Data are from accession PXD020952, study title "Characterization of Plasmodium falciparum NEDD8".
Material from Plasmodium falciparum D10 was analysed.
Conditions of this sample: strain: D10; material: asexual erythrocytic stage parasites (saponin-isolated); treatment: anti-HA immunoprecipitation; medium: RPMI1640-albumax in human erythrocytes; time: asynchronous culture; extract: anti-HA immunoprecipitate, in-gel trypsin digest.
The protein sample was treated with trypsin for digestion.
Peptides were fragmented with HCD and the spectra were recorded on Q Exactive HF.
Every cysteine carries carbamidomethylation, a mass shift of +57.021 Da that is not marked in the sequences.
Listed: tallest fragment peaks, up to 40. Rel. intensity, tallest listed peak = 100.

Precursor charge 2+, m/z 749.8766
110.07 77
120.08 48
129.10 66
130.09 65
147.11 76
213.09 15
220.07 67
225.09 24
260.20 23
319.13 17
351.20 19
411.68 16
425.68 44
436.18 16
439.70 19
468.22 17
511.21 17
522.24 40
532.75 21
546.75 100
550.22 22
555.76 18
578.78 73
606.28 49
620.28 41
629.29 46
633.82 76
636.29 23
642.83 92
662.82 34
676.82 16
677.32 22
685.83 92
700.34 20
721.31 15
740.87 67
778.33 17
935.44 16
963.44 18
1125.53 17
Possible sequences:
  VDLLNQEIEFLK, carrying a calcium ion in place of two protons (+37.947 Da) at an undetermined site, probability 0.40
Measured neutral mass: 1497.739 Da
Annotated peaks: 147.11 y1, 260.20 y2, 642.83 y10++, 700.34 y11++, 963.44 b8, 129.10 y1-H2O, 130.09 y1-NH3, 633.82 y10-H2O++, 740.87 precursor-H2O++, 120.08 F immonium